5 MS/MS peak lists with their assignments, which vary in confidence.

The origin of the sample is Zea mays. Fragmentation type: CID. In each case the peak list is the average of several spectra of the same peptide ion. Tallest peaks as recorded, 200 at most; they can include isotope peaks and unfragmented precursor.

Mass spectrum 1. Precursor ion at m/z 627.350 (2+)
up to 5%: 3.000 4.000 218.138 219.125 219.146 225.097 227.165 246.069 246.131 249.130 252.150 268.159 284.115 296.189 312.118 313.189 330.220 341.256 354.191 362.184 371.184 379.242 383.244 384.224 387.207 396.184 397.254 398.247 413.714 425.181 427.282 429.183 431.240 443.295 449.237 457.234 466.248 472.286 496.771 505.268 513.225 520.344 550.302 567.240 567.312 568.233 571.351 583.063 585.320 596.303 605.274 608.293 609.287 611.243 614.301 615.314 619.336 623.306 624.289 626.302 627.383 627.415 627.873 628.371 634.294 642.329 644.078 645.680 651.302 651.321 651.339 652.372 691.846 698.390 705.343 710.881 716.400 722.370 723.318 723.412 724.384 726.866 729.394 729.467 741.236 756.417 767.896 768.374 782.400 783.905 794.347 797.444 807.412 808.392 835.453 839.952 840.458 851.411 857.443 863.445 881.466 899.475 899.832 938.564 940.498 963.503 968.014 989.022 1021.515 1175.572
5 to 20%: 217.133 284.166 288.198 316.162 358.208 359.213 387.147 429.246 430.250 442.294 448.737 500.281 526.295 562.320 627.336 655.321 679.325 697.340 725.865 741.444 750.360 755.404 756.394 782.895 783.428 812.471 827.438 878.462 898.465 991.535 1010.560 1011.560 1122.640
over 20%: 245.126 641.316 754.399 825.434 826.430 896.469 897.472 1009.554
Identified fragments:
| m/z | ion |
|---|---|
| 284.166 | y2 |
| 397.254 | y3 |
| 526.295 | y4 |
| 641.316 | y5 |
| 754.399 | y6 |
| 825.434 | y7 |
| 896.469 | y8 |
| 448.737 | y8 2+ |
| 1009.554 | y9 |
| 1122.640 | y10 |
| 245.126 | b2 |
| 358.208 | b3 |
| 429.246 | b4 |
| 500.281 | b5 |
| 857.443 | b8 |
| 379.242 | y3-H2O |
| 623.306 | y5-H2O |
| 624.289 | y5-NH3 |
| 807.412 | y7-H2O |
| 808.392 | y7-NH3 |
| 878.462 | y8-H2O |
| 991.535 | y9-H2O |
| 496.771 | y9-NH3 2+ |
| 217.133 | a2 |
| 330.220 | a3 |
| 472.286 | a5 |
| 627.336 | p 2+ |
| 371.184 | internal-AAID |
| 246.131 | b2 13C |
| 359.213 | b3 13C |
| 449.237 | y8 2+ 13C |
| 642.329 | y5 13C |
| 755.404 | y6 13C |
| 756.394 | y6 13C2 |
| 756.417 | y6 13C2 |
| 826.430 | y7 13C |
| 827.438 | y7 13C2 |
| 897.472 | y8 13C |
| 898.465 | y8 13C2 |
| 899.475 | y8 13C3 |
| 1010.560 | y9 13C |
| 1011.560 | y9 13C2 |
Putative peptide: MLLAAIDELHK [confident, 99%]
Intensity explained: 66%; Order not shown by the fragments: H10-K11

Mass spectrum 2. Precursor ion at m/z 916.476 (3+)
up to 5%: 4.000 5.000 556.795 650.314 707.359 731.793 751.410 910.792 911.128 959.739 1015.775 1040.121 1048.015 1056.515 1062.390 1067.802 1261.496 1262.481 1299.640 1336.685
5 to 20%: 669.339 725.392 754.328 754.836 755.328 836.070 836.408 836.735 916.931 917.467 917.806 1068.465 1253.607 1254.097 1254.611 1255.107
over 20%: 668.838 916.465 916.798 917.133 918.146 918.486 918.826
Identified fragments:
| m/z | ion |
|---|---|
| 1336.685 | y11 |
| 668.838 | y11 2+ |
| 725.392 | y12 2+ |
| 1253.607 | y22 2+ |
| 836.070 | y22 3+ |
| 1056.515 | b10 |
| 910.792 | p-NH3 3+ |
| 916.465 | p 3+ |
| 669.339 | y11 2+ 13C |
| 836.408 | y22 3+ 13C |
| 836.735 | y22 3+ 13C2 |
| 911.128 | p-NH3 3+ 13C |
| 916.798 | p 3+ 13C |
| 917.133 | p 3+ 13C2 |
| 917.467 | p 3+ 13C3 |
| 1254.097 | y22 2+ 13C |
| 1254.611 | y22 2+ 13C2 |
| 1255.107 | y22 2+ 13C3 |
Putative peptide: LKPDTVEGTDIEIPEFNVSYKPQK [tentative, 60%] or another sequence or form [tentative, 40%]

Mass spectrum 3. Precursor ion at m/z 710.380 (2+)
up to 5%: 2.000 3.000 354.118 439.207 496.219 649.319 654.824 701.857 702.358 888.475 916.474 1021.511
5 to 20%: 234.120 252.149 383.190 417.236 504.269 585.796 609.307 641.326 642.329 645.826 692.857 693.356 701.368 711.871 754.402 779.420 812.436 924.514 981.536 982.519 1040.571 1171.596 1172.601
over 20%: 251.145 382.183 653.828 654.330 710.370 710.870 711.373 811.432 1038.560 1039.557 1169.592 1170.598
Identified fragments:
| m/z | ion |
|---|---|
| 417.236 | y3 |
| 504.269 | y4 |
| 641.326 | y5 |
| 754.402 | y6 |
| 811.432 | y7 |
| 924.514 | y8 |
| 981.536 | y9 |
| 1038.560 | y10 |
| 1169.592 | y11 |
| 653.828 | y12 2+ |
| 251.145 | b2 |
| 382.183 | b3 |
| 439.207 | b4 |
| 496.219 | b5 |
| 609.307 | b6 |
| 779.420 | b8 |
| 916.474 | b9 |
| 1021.511 | y10-NH3 |
| 888.475 | a9 |
| 701.368 | p-H2O 2+ |
| 701.857 | p-NH3 2+ |
| 710.370 | p 2+ |
| 252.149 | b2 13C |
| 383.190 | b3 13C |
| 642.329 | y5 13C |
| 654.330 | y12 2+ 13C |
| 654.824 | y12 2+ 13C2 |
| 702.358 | p-NH3 2+ 13C |
| 710.870 | p 2+ 13C |
| 711.373 | p 2+ 13C2 |
| 711.871 | p 2+ 13C3 |
| 812.436 | y7 13C |
| 1039.557 | y10 13C |
| 1040.571 | y10 13C2 |
| 1170.598 | y11 13C |
| 1171.596 | y11 13C2 |
| 1172.601 | y11 13C3 |
Putative peptide: LHMGGLGIHSLER [confident, 99%]
Intensity explained: 93%; Order not shown by the fragments: L11-R13

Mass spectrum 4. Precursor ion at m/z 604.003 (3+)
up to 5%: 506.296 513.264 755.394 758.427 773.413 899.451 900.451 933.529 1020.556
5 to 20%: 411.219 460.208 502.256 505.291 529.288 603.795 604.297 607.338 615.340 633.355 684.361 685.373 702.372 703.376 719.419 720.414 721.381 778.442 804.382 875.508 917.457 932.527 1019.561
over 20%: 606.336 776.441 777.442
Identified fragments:
| m/z | ion |
|---|---|
| 505.291 | y5 |
| 606.336 | y6 |
| 719.419 | y7 |
| 776.441 | y8 |
| 875.508 | y9 |
| 932.527 | y10 |
| 1019.561 | y11 |
| 633.355 | b6 |
| 758.427 | y8-H2O |
| 615.340 | b6-H2O |
| 702.372 | b7-H2O |
| 773.413 | b8-H2O |
| 917.457 | b10-H2O |
| 506.296 | y5 13C |
| 607.338 | y6 13C |
| 703.376 | b7-H2O 13C |
| 720.414 | y7 13C |
| 777.442 | y8 13C |
| 778.442 | y8 13C2 |
| 933.529 | y10 13C |
| 1020.556 | y11 13C |
Putative peptide: LSIFTASASGVGLTSTAVK [confident, 99%]
Intensity explained: 78%; Order not shown by the fragments: L1-A6, S7-A8, S15-K19

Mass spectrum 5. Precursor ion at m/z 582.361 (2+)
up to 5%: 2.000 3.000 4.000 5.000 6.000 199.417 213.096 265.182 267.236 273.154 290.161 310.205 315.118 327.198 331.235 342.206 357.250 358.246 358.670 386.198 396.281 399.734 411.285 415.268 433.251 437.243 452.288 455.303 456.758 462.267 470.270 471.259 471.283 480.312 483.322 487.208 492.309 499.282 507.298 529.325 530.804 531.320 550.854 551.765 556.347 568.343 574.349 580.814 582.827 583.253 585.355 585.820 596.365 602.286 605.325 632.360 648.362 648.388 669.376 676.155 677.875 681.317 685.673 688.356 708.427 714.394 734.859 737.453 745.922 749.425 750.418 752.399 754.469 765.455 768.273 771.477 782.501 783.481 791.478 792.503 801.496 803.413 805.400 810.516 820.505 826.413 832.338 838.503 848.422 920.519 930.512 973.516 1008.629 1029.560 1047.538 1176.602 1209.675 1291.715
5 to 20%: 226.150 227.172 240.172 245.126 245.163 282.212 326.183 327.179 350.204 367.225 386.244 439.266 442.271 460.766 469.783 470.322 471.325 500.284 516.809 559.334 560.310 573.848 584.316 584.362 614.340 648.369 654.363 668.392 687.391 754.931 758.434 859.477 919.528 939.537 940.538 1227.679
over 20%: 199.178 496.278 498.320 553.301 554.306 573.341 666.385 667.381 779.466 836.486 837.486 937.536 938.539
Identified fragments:
| m/z | ion |
|---|---|
| 213.096 | y2 |
| 326.183 | y3 |
| 439.266 | y4 |
| 496.278 | y5 |
| 553.301 | y6 |
| 666.385 | y7 |
| 779.466 | y8 |
| 836.486 | y9 |
| 937.536 | y10 |
| 227.172 | b2 |
| 498.320 | b5 |
| 1008.629 | b11 |
| 919.528 | y10-H2O |
| 516.809 | y11-H2O 2+ |
| 310.205 | b3-H2O |
| 367.225 | b4-H2O |
| 480.312 | b5-H2O |
| 820.505 | b9-H2O |
| 199.178 | a2 |
| 470.322 | a5 |
| 573.341 | p-H2O 2+ |
| 554.306 | y6 13C |
| 573.848 | p-H2O 2+ 13C |
| 574.349 | p-H2O 2+ 13C2 |
| 667.381 | y7 13C |
| 668.392 | y7 13C2 |
| 837.486 | y9 13C |
| 838.503 | y9 13C2 |
| 920.519 | y10-H2O 13C |
| 938.539 | y10 13C |
| 939.537 | y10 13C2 |
| 940.538 | y10 13C3 |
Putative peptide: LITGIIGGIIGH [confident, 99%]
Intensity explained: 61%; Order not shown by the fragments: none